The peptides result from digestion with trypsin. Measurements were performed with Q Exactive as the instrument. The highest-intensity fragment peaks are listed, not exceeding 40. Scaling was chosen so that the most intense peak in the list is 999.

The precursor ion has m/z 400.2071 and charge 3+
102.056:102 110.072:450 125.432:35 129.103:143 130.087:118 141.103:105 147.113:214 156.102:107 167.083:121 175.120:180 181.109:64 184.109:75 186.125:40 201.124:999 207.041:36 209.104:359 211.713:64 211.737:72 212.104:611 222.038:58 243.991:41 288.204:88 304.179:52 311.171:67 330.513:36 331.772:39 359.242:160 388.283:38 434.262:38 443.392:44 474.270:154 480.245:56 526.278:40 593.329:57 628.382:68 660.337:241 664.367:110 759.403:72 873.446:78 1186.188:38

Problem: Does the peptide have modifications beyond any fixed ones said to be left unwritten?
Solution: No modification to report.

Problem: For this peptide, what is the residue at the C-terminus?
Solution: Arginine (R)

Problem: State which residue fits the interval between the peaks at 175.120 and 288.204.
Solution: Observed difference: 113.084. Matching residue: leucine or isoleucine (L/I). Residue mass: 113.084.

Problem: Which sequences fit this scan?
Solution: DIPNVGEDALR
Posterior probability: 99%
Could also be: none found

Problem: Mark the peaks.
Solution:
  175.120 y_1 +R
  288.204 y_2 +L
  359.242 y_3 +A
  474.270 y_4 +D
  660.337 y_6 +GE
  759.403 y_7 +V
  873.446 y_8 +N
  201.124 a_2
  311.171 int(PNV)
  102.056 imm(E)

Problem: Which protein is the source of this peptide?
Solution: DNA-directed RNA polymerase subunit beta (rpoB, P37870), residues 812 to 822.

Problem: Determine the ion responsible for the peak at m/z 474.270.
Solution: mz=474.270; ion=y_4; description=the last 4 residues (DALR), charge 1+

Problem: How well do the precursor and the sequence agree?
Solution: A theoretical m/z of 400.2069 puts the error at +0.4 ppm.

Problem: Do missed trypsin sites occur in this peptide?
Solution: No.